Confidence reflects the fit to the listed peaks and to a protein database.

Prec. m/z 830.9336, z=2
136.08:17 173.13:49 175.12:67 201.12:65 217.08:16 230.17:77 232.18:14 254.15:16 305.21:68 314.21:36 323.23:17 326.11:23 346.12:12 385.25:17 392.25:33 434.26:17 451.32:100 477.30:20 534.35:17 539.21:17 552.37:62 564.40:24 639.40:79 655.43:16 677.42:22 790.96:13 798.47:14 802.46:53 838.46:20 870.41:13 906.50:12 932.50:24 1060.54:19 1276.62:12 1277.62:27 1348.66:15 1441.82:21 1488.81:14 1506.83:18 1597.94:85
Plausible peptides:
- SLIASEEEYSTK[+304.2071] (0.99)
Mods: a TMTpro tag on K12; Formula: C66[13C]7H118N14[15N]2O27; Calculated monoisotopic mass: 1659.8528 Da; Precursor mass error: -0.1 ppm; Intensity explained: 49%; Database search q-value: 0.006; Measured neutral mass: 1659.853 Da; Order taken from the database: S1-L2, S5-E6
Assigned peaks: 451.32 (y1); 639.40 (y3); 305.21 (whole tag); 201.12 (b2); 552.37 (y2); 802.46 (y4); 173.13 (a2); 314.21 (b3); 1060.54 (y6); 385.25 (b4); 534.35 (y2-H2O); 136.08 (immonium Y); 217.08 (internal SE); 1276.62 (y8); 346.12 (internal SEE)

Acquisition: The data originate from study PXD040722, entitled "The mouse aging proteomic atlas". The material is from Mus musculus. Conditions of this sample: strain: C57BL/6J; genotype: wild type; mixed in run: ages 6, 15, 24 and 30 months. The peptides come from proteins digested with trypsin. Source instrument: Orbitrap Fusion Lumos.